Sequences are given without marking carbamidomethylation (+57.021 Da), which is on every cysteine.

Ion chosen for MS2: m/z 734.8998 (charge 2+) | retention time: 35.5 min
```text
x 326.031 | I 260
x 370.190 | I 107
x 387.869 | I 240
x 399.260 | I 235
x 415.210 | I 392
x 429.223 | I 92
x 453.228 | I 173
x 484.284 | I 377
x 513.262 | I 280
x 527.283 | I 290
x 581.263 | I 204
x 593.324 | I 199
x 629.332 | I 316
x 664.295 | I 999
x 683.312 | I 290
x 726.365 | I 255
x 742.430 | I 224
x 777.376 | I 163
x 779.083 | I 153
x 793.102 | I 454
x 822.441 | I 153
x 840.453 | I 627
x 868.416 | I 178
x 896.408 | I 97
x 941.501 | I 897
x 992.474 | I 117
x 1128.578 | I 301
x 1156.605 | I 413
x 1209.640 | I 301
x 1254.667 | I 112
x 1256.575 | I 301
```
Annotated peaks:
m/z 484.284: y4
m/z 840.453: y7 +LEN
m/z 941.501: y8 +T
m/z 1254.667: y11 +VDV
m/z 742.430: b7
m/z 822.441: y7-H2O
Match: TLVDVTLENSHIK [90%]
Mods: none
Calculated mass: 1467.7933 Da
Mass error: -5.6 ppm
Bond coverage: 5 of 12
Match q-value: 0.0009
Neutral mass: 1467.785 Da
Stretches of unproven order: T1-L2, V3-V5, E8-N9, S10-K13

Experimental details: Sample source (organism): Mus musculus. Sample conditions: strain: C57BL/6; material: lung; extract: extracellular matrix. Digest: trypsin. Spectra were acquired on Q Exactive HF.